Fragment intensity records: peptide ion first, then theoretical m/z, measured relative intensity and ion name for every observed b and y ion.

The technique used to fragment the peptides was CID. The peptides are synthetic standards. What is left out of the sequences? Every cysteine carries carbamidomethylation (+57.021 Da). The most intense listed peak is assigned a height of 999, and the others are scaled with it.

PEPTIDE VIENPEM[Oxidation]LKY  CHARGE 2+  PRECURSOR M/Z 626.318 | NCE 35
(182.081) 30 "y1"
(213.160) 280 "b2"
(310.176) 180 "y2"
(342.202) 170 "b3"
(350.173) 20 "y5^2"
(398.699) 90 "y6^2"
(423.260) 130 "y3"
(456.245) 230 "b4"
(520.242) 320 "y8^2"
(535.781) 310 "b9^2"
(553.298) 30 "b5"
(570.296) 100 "y4"
(576.784) 130 "y9^2"
(682.341) 70 "b6"
(699.338) 40 "y5"
(796.391) 669 "y6"
(829.376) 110 "b7"
(910.434) 619 "y7"
(942.460) 390 "b8"
(1039.476) 999 "y8"
(1070.555) 100 "b9"
(1152.561) 20 "y9"

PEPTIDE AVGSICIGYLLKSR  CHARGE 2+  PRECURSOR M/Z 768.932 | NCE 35
(262.151) 70 "y2"
(315.166) 30 "b4"
(390.246) 130 "y3"
(418.753) 20 "y7^2"
(428.250) 30 "b5"
(475.295) 10 "y8^2"
(503.330) 180 "y4"
(555.310) 140 "y9^2"
(588.281) 30 "b6"
(611.852) 210 "y10^2"
(616.414) 180 "y5"
(638.360) 30 "b12^2"
(655.368) 170 "y11^2"
(683.879) 609 "y12^2"
(701.365) 30 "b7"
(733.413) 80 "y13^2"
(779.477) 150 "y6"
(836.499) 999 "y7"
(921.450) 20 "b9"
(949.583) 390 "y8"
(1034.534) 20 "b10"
(1109.614) 759 "y9"
(1147.618) 30 "b11"
(1222.698) 110 "y10"
(1275.713) 20 "b12"
(1309.730) 20 "y11"
(1362.745) 30 "b13"
(1366.751) 110 "y12"

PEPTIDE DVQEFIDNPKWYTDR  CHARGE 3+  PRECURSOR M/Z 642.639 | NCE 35
(215.103) 71 "b2"
(277.632) 10 "y4^2"
(290.146) 10 "y2"
(343.161) 91 "b3"
(370.672) 71 "y5^2"
(391.194) 91 "y3"
(434.719) 10 "y6^2"
(472.204) 141 "b4"
(483.246) 10 "y7^2"
(540.267) 999 "y8^2"
(554.257) 252 "y4"
(593.791) 161 "b10^2"
(597.781) 424 "y9^2"
(619.272) 202 "b5"
(654.323) 272 "y10^2"
(686.830) 111 "b11^2"
(727.857) 343 "y11^2"
(732.356) 202 "b6"
(740.336) 252 "y5"
(768.362) 50 "b12^2"
(792.378) 373 "y12^2"
(818.886) 10 "b13^2"
(847.383) 151 "b7"
(856.407) 343 "y13^2"
(868.431) 20 "y6"
(876.399) 20 "b14^2"
(905.942) 10 "y14^2"
(961.426) 30 "b8"
(1079.527) 30 "y8"
(1186.574) 30 "b10"
(1194.554) 10 "y9"

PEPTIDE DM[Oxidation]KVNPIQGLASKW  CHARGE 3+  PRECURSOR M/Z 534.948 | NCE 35
(205.097) 103 "y1"
(263.070) 29 "b2"
(302.642) 15 "b5^2"
(333.192) 59 "y2"
(351.168) 294 "b6^2"
(395.216) 220 "y7^2"
(407.710) 838 "b7^2"
(420.224) 162 "y3"
(471.739) 470 "b8^2"
(490.233) 44 "b4"
(491.261) 397 "y4"
(500.285) 338 "y9^2"
(556.792) 411 "b10^2"
(592.311) 235 "b11^2"
(604.276) 250 "b5"
(606.840) 15 "y11^2"
(635.827) 103 "b12^2"
(661.367) 588 "y6"
(670.888) 103 "y12^2"
(699.874) 749 "b13^2"
(701.329) 147 "b6"
(789.425) 999 "y7"
(814.413) 176 "b7"
(942.471) 29 "b8"

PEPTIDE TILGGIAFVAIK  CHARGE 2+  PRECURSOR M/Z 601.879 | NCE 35
(215.139) 190 "b2"
(260.197) 30 "y2"
(328.223) 80 "b3"
(331.234) 60 "y3"
(385.245) 40 "b4"
(430.302) 60 "y4"
(442.266) 30 "b5"
(494.813) 310 "y10^2"
(555.350) 100 "b6"
(577.371) 110 "y5"
(626.387) 50 "b7"
(648.408) 220 "y6"
(761.492) 60 "y7"
(773.456) 30 "b8"
(818.513) 140 "y8"
(872.524) 50 "b9"
(875.535) 410 "y9"
(943.561) 50 "b10"
(988.619) 999 "y10"
(1056.645) 90 "b11"

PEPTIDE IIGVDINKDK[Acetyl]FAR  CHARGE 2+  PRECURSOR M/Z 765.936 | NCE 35
(227.175) 20 "b2"
(246.156) 10 "y2"
(284.197) 60 "b3"
(383.265) 20 "b4"
(393.224) 50 "y3"
(460.751) 20 "y7^2"
(498.292) 120 "b5"
(517.293) 70 "y8^2"
(563.330) 350 "y4"
(569.827) 10 "b10^2"
(574.807) 150 "y9^2"
(611.376) 60 "b6"
(624.341) 120 "y10^2"
(643.361) 10 "b11^2"
(652.852) 999 "y11^2"
(678.357) 230 "y5"
(678.880) 50 "b12^2"
(709.394) 400 "y12^2"
(725.419) 20 "b7"
(806.452) 130 "y6"
(853.514) 30 "b8"
(920.495) 450 "y7"
(968.541) 180 "b9"
(1033.579) 330 "y8"
(1138.647) 40 "b10"
(1148.606) 490 "y9"
(1247.674) 20 "y10"
(1285.715) 30 "b11"
(1304.696) 310 "y11"
(1356.752) 70 "b12"

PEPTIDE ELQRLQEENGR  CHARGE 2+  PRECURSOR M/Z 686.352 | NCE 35
(232.140) 30 "y2"
(243.134) 10 "b2"
(346.183) 430 "y3"
(366.667) 20 "y6^2"
(371.193) 10 "b3"
(423.209) 40 "y7^2"
(475.226) 699 "y4"
(501.260) 100 "y8^2"
(527.294) 170 "b4"
(565.289) 150 "y9^2"
(570.786) 100 "b9^2"
(599.297) 230 "b10^2"
(604.269) 280 "y5"
(621.831) 999 "y10^2"
(640.378) 220 "b5"
(732.327) 240 "y6"
(768.436) 160 "b6"
(845.411) 519 "y7"
(897.479) 589 "b7"
(1001.512) 10 "y8"
(1026.521) 539 "b8"
(1129.571) 40 "y9"
(1140.564) 80 "b9"
(1197.586) 170 "b10"
(1242.655) 30 "y10"

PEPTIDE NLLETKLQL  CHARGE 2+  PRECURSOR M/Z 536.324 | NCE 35
(228.134) 290 "b2"
(260.160) 30 "y2"
(341.218) 370 "b3"
(373.245) 20 "y3"
(422.761) 60 "y7^2"
(470.261) 999 "b4"
(479.303) 60 "y8^2"
(501.340) 100 "y4"
(571.309) 60 "b5"
(602.387) 250 "y5"
(699.404) 40 "b6"
(731.430) 579 "y6"
(812.488) 130 "b7"
(844.514) 709 "y7"
(940.546) 100 "b8"

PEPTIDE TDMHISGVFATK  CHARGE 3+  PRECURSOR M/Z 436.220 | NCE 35
(147.113) 10 "y1"
(217.082) 210 "b2"
(233.637) 140 "y4^2"
(248.160) 30 "y2"
(283.171) 20 "y5^2"
(299.636) 50 "b5^2"
(311.682) 10 "y6^2"
(319.198) 120 "y3"
(343.152) 80 "b6^2"
(355.198) 30 "y7^2"
(371.663) 20 "b7^2"
(411.740) 130 "y8^2"
(421.197) 100 "b8^2"
(466.266) 420 "y4"
(480.269) 70 "y9^2"
(485.181) 150 "b4"
(494.731) 30 "b9^2"
(530.250) 20 "b10^2"
(545.789) 999 "y10^2"
(565.334) 30 "y5"
(580.774) 20 "b11^2"
(598.265) 20 "b5"
(603.303) 909 "y11^2"
(622.356) 170 "y6"
(685.297) 20 "b6"
(709.388) 190 "y7"
(742.319) 60 "b7"
(822.472) 70 "y8"
(841.387) 80 "b8"

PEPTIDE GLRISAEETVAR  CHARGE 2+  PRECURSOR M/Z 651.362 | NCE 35
(246.156) 103 "y2"
(299.687) 138 "b6^2"
(327.214) 344 "b3"
(345.224) 69 "y3"
(388.201) 103 "y7^2"
(428.730) 69 "b8^2"
(440.298) 103 "b4"
(446.272) 861 "y4"
(479.254) 103 "b9^2"
(527.330) 103 "b5"
(528.788) 138 "b10^2"
(564.306) 103 "b11^2"
(566.309) 172 "y10^2"
(575.315) 689 "y5"
(598.367) 276 "b6"
(622.852) 758 "y11^2"
(704.357) 310 "y6"
(727.410) 792 "b7"
(775.394) 448 "y7"
(856.452) 792 "b8"
(862.427) 999 "y8"
(957.500) 310 "b9"
(975.511) 999 "y9"
(1056.568) 379 "b10"
(1127.605) 723 "b11"

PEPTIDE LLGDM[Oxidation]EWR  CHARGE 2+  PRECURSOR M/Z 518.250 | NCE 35
(175.119) 20 "y1"
(227.175) 190 "b2"
(284.197) 20 "b3"
(319.142) 30 "y4^2"
(361.198) 90 "y2"
(399.224) 40 "b4"
(405.166) 90 "y6^2"
(461.708) 280 "y7^2"
(490.241) 50 "y3"
(637.276) 70 "y4"
(675.302) 40 "b6"
(752.303) 40 "y5"
(809.325) 999 "y6"
(861.381) 20 "b7"
(922.409) 40 "y7"